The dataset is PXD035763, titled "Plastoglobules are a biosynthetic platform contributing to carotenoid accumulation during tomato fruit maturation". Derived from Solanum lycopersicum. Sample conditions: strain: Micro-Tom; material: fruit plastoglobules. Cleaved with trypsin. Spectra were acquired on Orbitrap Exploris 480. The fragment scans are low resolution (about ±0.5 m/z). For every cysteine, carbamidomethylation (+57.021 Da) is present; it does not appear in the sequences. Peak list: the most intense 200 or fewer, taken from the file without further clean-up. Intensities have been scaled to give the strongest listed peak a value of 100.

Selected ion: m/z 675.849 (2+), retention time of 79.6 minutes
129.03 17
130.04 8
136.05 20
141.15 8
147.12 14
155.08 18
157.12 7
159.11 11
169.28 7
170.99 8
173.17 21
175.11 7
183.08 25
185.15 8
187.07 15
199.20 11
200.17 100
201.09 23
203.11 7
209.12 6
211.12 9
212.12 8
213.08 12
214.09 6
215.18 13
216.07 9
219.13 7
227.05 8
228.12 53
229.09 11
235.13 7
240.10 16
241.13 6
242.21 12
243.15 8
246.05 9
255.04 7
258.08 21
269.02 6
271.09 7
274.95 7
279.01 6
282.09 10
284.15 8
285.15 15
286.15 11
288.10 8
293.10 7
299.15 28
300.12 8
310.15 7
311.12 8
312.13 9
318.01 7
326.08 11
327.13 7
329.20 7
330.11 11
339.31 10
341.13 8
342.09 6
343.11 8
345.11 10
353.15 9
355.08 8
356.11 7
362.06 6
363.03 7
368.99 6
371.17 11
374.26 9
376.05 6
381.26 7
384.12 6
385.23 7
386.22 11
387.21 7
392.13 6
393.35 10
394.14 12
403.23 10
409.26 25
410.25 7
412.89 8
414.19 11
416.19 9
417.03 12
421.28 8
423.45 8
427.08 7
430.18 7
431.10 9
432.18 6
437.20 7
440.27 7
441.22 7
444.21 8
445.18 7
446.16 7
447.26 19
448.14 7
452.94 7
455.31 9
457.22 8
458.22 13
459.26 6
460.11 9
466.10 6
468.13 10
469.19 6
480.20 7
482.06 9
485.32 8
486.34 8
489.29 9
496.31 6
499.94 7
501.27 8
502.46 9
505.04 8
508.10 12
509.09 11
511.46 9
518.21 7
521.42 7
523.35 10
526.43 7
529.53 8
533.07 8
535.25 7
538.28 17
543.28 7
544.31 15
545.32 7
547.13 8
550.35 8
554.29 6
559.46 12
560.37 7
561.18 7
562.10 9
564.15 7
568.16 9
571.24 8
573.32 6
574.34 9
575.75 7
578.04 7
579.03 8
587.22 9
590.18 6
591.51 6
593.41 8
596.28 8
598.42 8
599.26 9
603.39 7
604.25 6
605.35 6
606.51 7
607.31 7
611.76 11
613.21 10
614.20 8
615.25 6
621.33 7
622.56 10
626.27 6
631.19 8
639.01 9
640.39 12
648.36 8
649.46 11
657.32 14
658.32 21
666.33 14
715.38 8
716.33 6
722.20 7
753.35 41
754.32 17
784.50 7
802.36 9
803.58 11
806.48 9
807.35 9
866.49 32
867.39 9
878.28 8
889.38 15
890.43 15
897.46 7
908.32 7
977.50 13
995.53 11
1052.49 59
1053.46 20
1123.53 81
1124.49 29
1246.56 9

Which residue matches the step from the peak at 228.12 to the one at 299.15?
gap=71.03; residue=alanine (A); residue mass=71.04

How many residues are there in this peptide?
Length: 12 residues.

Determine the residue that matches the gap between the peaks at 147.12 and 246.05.
It works out to 98.93, which fits valine (V) (residue mass 99.07).

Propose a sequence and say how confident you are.
NLAGEISQEYVK (prob. 99%)

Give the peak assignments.
200.17 -> a2, 1123.53 -> y10, 1052.49 -> y9, 228.12 -> b2, 753.35 -> y6, 866.49 -> y7, 1124.49 -> y10 M+1, 299.15 -> b3, 409.26 -> y3, 136.05 -> imm. Y, 1053.46 -> y9 M+1, 538.28 -> y4, 754.32 -> y6 M+1, 666.33 -> y5, 147.12 -> y1, 977.50 -> y8-H2O, 995.53 -> y8, 282.09 -> b3-NH3, 468.13 -> b5-NH3, 246.05 -> y2, 211.12 -> b2-NH3, 867.39 -> y7 M+1, 648.36 -> y5-H2O, 485.32 -> b5, 457.22 -> a5, 410.25 -> y3 M+1, 271.09 -> a3

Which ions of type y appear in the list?
y1, y2, y3, y4, y5, y6, y7, y8, y9 and y10.

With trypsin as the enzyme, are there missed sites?
Missed sites: 0.

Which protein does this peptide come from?
26S proteasome non-ATPase regulatory subunit 2 homolog (A0A3Q7I8V2), residues 160 to 171.